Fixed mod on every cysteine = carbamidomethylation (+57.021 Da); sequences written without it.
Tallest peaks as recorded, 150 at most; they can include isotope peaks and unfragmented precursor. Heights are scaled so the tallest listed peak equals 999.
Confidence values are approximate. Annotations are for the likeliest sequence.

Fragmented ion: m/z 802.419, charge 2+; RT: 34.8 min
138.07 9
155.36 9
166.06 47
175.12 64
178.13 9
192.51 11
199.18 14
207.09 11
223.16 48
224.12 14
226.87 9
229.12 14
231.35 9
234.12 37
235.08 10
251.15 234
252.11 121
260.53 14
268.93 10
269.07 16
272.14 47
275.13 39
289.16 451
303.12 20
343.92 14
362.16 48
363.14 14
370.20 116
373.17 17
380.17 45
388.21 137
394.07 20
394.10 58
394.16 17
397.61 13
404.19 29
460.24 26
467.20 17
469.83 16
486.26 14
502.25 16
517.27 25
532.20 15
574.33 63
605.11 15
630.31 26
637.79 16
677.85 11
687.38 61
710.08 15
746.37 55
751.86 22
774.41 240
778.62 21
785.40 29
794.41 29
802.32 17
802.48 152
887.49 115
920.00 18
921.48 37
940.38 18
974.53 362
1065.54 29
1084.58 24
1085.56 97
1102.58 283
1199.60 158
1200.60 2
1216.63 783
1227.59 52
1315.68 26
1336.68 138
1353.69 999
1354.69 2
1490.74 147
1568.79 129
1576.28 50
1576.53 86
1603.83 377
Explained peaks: 175.12 [y1], 223.16 [a2], 224.12 [int(HN-CO)], 229.12 [int(LD)], 251.15 [b2], 252.11 [int(HN)], 272.14 [y2-NH3], 275.13 [int(HH)], 289.16 [y2], 370.20 [b3-H2O], 380.17 [int(HNQ)], 388.21 [b3], 404.19 [y3], 467.20 [int(HNQS)], 502.25 [b4], 517.27 [y4], 630.31 [b5], 687.38 [y6], 774.41 [y7], 887.49 [y8], 974.53 [y9], 1084.58 [y10-H2O], 1085.56 [y10-NH3], 1102.58 [y10], 1199.60 [y11-NH3], 1200.60 [y11-NH3 iso1], 1216.63 [y11], 1315.68 [b12], 1353.69 [y12], 1354.69 [y12 iso1], 1490.74 [y13], 1603.83 [precursor]
Peptide candidates:
* LHHNQSLSGLLDNR (prob. 99%)
Mods: none
Bonds covered: 12 of 13
Residues the ladder does not order: G9-L10

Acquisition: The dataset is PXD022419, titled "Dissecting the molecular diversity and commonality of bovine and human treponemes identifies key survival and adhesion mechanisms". The sample: organism: Treponema phagedenis; material: cell pellet. Protease used: trypsin. The instrument in this experiment was Q Exactive.